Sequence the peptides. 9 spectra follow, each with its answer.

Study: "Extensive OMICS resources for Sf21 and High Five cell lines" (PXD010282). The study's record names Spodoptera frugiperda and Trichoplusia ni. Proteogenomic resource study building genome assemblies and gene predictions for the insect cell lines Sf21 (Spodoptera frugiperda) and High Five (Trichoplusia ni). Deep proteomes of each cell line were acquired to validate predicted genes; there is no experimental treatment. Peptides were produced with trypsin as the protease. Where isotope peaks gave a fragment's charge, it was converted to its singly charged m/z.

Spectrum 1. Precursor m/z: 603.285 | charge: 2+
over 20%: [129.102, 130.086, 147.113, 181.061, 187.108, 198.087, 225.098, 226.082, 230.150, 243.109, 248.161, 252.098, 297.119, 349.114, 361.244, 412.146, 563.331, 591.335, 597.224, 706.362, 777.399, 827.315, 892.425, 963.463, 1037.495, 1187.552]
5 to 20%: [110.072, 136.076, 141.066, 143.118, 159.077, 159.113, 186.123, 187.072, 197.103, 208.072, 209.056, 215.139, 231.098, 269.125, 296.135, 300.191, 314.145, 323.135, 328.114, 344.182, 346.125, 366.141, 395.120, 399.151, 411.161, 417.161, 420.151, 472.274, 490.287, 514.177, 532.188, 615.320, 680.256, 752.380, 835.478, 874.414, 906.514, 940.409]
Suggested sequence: QNADADTEITK (99%)
Matched intensity: 63%
Neutral mass: 1204.555 Da
Order taken from the database: Q1-N2
Peaks accounted for: y(1)-H2O at 129.102; y(1)-NH3 at 130.086; y(1) at 147.113; int(AD-CO) at 159.077; int(AD) at 187.072; int(IT) at 215.139; b(2)-H2O at 225.098; b(2)-NH3 at 226.082; y(2)-H2O at 230.150; int(TE) at 231.098; b(2) at 243.109; y(2) at 248.161; b(3)-H2O at 296.135; b(3)-NH3 at 297.119; b(3) at 314.145; int(DTE-H2O) at 328.114; int(TEI) at 344.182; int(DTE) at 346.125; y(3) at 361.244; b(4)-H2O at 411.161; b(4)-NH3 at 412.146; int(ADTE) at 417.161; y(4)-H2O at 472.274; y(4) at 490.287; y(5) at 591.335; b(6)-H2O at 597.224; y(6) at 706.362; y(7) at 777.399; b(8)-H2O at 827.315; y(8)-H2O at 874.414; y(8) at 892.425; b(9)-H2O at 940.409; y(9) at 963.463

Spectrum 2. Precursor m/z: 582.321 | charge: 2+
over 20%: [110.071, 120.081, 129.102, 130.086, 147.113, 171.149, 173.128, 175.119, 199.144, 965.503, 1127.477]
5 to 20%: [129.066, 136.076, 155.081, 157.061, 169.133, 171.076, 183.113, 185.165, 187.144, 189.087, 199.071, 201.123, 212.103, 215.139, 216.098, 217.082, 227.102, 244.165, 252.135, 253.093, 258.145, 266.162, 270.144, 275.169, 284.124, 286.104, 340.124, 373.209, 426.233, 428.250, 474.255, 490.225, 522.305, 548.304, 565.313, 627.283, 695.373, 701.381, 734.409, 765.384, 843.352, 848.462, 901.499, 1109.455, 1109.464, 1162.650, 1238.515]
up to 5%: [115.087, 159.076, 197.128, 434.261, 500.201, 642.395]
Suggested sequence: VVSLM(ox)ETIQK (90%)
Matched intensity: 36%
Organism: Spodoptera frugiperda
Neutral mass: 1162.627 Da
Order taken from the database: S3-L4, M5-I8
Peaks accounted for: y(1)-H2O at 129.102; y(1)-NH3 at 130.086; y(1) at 147.113; a(2) at 171.149; b(2) at 199.144; y(2)-NH3 at 258.145; y(2) at 275.169; y(8)-H2O++ at 474.255; y(6)-CH4SO at 701.381; y(6) at 765.384; y(8)-CH4SO at 901.499; y(8) at 965.503

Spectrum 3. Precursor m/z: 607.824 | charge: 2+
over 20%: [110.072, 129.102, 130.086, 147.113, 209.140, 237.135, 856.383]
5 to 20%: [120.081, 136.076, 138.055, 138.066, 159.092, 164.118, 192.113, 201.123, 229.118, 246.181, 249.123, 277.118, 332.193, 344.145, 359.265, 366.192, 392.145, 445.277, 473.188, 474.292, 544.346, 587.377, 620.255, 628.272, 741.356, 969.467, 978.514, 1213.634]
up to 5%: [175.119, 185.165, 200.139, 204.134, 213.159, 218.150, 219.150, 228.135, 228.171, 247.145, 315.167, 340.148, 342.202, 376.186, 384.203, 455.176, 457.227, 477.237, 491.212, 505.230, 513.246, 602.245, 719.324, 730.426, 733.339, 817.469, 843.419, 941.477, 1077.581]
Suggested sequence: HVFEDLDIVK (99%)
Matched intensity: 78%
Organism: Spodoptera frugiperda
Neutral mass: 1213.633 Da
Order taken from the database: none
Peaks accounted for: immonium H at 110.072; immonium F at 120.081; y(1)-H2O at 129.102; y(1)-NH3 at 130.086; y(1) at 147.113; int(IV-CO) at 185.165; int(DL-CO) at 201.123; a(2) at 209.140; int(IV) at 213.159; int(VF-CO) at 219.150; y(2)-H2O at 228.171; int(DL) at 229.118; b(2) at 237.135; y(2) at 246.181; int(VF) at 247.145; int(FE-CO) at 249.123; int(FE) at 277.118; int(LDI) at 342.202; int(DLD) at 344.145; y(3) at 359.265; b(3)-H2O at 366.192; int(VFE) at 376.186; b(3) at 384.203; int(FED) at 392.145; int(DLDI) at 457.227; int(EDLD) at 473.188; y(4) at 474.292; int(VFED) at 491.212; int(FEDL) at 505.230; b(4) at 513.246; y(5) at 587.377; b(5) at 628.272; b(6) at 741.356; b(7) at 856.383; a(8) at 941.477; b(8) at 969.467; y(8) at 978.514; y(9) at 1077.581

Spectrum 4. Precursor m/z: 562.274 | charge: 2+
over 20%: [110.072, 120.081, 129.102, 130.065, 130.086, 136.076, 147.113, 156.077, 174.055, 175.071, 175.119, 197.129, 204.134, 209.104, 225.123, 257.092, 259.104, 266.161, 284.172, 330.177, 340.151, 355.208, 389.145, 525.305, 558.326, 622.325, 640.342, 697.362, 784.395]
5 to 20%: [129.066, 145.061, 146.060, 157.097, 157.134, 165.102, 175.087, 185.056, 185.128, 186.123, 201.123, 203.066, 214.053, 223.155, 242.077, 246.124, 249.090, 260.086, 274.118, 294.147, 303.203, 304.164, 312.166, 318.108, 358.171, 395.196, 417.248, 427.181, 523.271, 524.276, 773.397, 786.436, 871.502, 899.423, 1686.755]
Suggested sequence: (pyro)-QLDSGDGLAHK (99%)
Matched intensity: 53%
Neutral mass: 1122.533 Da
Order taken from the database: Q1-L2, D6-L8
Peaks accounted for: immonium H at 110.072; y(1)-H2O at 129.102; y(1)-NH3 at 130.086; int(SG) at 145.061; y(1) at 147.113; int(LA-CO) at 157.134; int(DS-CO) at 175.071; int(DS-H2O) at 185.056; int(LA) at 185.128; a(2) at 197.129; int(DS) at 203.066; int(AH) at 209.104; b(2) at 225.123; int(DSG-H2O) at 242.077; int(DSG) at 260.086; y(2)-H2O at 266.161; y(2) at 284.172; b(3) at 340.151; y(3) at 355.208; b(4) at 427.181; y(6)-H2O at 622.325; y(6) at 640.342; y(7) at 697.362; y(8) at 784.395; y(9) at 899.423

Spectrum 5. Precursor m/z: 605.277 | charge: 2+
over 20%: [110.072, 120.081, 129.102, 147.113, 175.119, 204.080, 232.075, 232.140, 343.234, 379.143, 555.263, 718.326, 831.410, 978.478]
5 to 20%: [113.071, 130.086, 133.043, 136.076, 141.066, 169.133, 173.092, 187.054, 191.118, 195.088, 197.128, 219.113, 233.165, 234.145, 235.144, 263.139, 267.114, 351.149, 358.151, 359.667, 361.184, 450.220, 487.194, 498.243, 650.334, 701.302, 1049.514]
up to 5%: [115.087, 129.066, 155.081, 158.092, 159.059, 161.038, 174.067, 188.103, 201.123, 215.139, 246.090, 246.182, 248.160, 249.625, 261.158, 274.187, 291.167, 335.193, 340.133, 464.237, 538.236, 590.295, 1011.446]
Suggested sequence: C(cam)AFIYGHEGR (99%)
Matched intensity: 68%
Neutral mass: 1208.539 Da
Order taken from the database: none
Peaks accounted for: immonium H at 110.072; immonium F at 120.081; a(1) at 133.043; immonium Y at 136.076; y(1)-NH3 at 158.092; y(1) at 175.119; int(AF-CO) at 191.118; int(GH) at 195.088; a(2) at 204.080; int(AF) at 219.113; b(2) at 232.075; y(2) at 232.140; int(FI-CO) at 233.165; int(FI) at 261.158; a(3) at 351.149; int(YGH) at 358.151; y(6)++ at 359.667; y(3) at 361.184; b(3) at 379.143; int(YGHE) at 487.194; y(4) at 498.243; y(5)-NH3 at 538.236; y(5) at 555.263; y(6)-NH3 at 701.302; y(6) at 718.326; y(7) at 831.410; y(8) at 978.478; y(9) at 1049.514

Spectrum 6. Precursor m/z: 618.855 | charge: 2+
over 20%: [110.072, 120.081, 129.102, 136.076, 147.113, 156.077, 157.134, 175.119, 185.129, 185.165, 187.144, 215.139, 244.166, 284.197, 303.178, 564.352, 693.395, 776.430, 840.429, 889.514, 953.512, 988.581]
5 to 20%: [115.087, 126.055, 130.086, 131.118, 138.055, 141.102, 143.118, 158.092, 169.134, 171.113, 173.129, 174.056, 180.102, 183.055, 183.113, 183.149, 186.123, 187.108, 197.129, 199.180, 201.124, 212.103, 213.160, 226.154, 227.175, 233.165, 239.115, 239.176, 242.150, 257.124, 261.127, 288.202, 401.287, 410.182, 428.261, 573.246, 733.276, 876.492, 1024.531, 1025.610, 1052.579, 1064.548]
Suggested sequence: ALVLM(ox)EYLIR (99%)
Matched intensity: 41%
Neutral mass: 1235.695 Da
Order taken from the database: A1-L2
Peaks accounted for: immonium Y at 136.076; a(2) at 157.134; y(1)-NH3 at 158.092; y(1) at 175.119; b(2) at 185.129; b(3) at 284.197; y(2) at 288.202; y(3) at 401.287; y(4) at 564.352; y(5) at 693.395; y(6)-CH4SO at 776.430; y(6) at 840.429; y(7)-CH4SO at 889.514; y(7) at 953.512; y(8)-CH4SO at 988.581; y(8) at 1052.579

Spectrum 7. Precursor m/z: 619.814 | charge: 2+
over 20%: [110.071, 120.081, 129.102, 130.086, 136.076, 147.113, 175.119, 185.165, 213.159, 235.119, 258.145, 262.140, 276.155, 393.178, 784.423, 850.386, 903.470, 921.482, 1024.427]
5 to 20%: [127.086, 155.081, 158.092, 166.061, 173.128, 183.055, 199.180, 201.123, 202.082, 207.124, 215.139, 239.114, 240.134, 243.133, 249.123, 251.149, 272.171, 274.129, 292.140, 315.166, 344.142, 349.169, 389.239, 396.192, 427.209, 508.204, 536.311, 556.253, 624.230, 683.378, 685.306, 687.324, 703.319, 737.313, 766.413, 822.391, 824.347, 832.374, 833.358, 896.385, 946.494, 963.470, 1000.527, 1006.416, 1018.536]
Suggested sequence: YGPHTFFLEK (99%)
Matched intensity: 62%
Neutral mass: 1237.613 Da
Order taken from the database: Y1-G2
Peaks accounted for: immonium H at 110.071; immonium F at 120.081; int(GP-CO) at 127.086; y(1)-H2O at 129.102; y(1)-NH3 at 130.086; immonium Y at 136.076; y(1) at 147.113; int(GP) at 155.081; int(PH-CO) at 207.124; int(LE-CO) at 215.139; int(PH) at 235.119; int(HT) at 239.114; int(LE) at 243.133; int(TF) at 249.123; y(2)-H2O at 258.145; y(2) at 276.155; int(GPH) at 292.140; y(3) at 389.239; int(TFF) at 396.192; y(4) at 536.311; b(5) at 556.253; y(5) at 683.378; b(6)-H2O at 685.306; b(6) at 703.319; y(6)-H2O at 766.413; y(6) at 784.423; a(7) at 822.391; b(7)-H2O at 832.374; b(7) at 850.386; y(7)-H2O at 903.470; y(7) at 921.482; b(8) at 963.470; y(8)-H2O at 1000.527; y(8) at 1018.536

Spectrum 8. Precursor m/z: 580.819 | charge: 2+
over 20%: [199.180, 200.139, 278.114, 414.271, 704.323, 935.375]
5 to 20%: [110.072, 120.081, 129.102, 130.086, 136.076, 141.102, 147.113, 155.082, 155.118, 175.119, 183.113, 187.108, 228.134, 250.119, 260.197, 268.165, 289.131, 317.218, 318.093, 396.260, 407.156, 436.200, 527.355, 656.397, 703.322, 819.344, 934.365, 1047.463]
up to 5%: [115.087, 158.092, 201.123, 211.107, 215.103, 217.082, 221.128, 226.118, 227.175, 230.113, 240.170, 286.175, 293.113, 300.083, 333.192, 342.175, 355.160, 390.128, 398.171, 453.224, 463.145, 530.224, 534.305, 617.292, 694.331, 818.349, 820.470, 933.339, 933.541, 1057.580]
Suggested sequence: NINYEIPGLK (99%)
Matched intensity: 45%
Neutral mass: 1159.623 Da
Order taken from the database: N1-I2
Peaks accounted for: y(1)-H2O at 129.102; y(1)-NH3 at 130.086; immonium Y at 136.076; y(1) at 147.113; a(2) at 200.139; b(2)-NH3 at 211.107; b(2) at 228.134; y(2) at 260.197; int(IPG) at 268.165; y(3) at 317.218; b(3) at 342.175; y(4)-H2O at 396.260; int(NYE) at 407.156; y(4) at 414.271; y(5) at 527.355; y(6) at 656.397

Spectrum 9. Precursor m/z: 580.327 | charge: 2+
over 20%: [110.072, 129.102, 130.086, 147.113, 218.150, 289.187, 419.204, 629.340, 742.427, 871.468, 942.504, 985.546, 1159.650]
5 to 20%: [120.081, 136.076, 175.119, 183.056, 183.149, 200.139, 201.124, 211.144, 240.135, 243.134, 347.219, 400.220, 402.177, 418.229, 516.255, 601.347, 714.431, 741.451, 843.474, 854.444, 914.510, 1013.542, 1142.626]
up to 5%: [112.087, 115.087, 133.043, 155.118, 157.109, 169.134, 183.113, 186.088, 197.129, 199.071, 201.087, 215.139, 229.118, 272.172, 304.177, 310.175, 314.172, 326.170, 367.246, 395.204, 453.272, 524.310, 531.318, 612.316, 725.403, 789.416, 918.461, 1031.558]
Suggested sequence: RFDPLIEAAK (99%)
Matched intensity: 85%
Neutral mass: 1158.639 Da
Order taken from the database: R1-F2
Peaks accounted for: immonium R-NH3 at 112.087; immonium F at 120.081; y(1)-H2O at 129.102; y(1)-NH3 at 130.086; y(1) at 147.113; int(PL-CO) at 183.149; y(2)-H2O at 200.139; int(EA) at 201.087; y(2)-NH3 at 201.124; int(PL) at 211.144; int(IE-CO) at 215.139; y(2) at 218.150; int(IE) at 243.134; y(3) at 289.187; b(2) at 304.177; int(IEA) at 314.172; int(DPL) at 326.170; y(4)-H2O at 400.220; b(3)-NH3 at 402.177; y(4) at 418.229; b(3) at 419.204; int(PLIE) at 453.272; b(4) at 516.255; int(PLIEA) at 524.310; y(5) at 531.318; a(5) at 601.347; b(5)-NH3 at 612.316; b(5) at 629.340; a(6) at 714.431; b(6)-NH3 at 725.403; y(7) at 741.451; b(6) at 742.427; a(7) at 843.474; b(7)-NH3 at 854.444; b(7) at 871.468; a(8) at 914.510; b(8) at 942.504; a(9) at 985.546; b(9) at 1013.542; p at 1159.650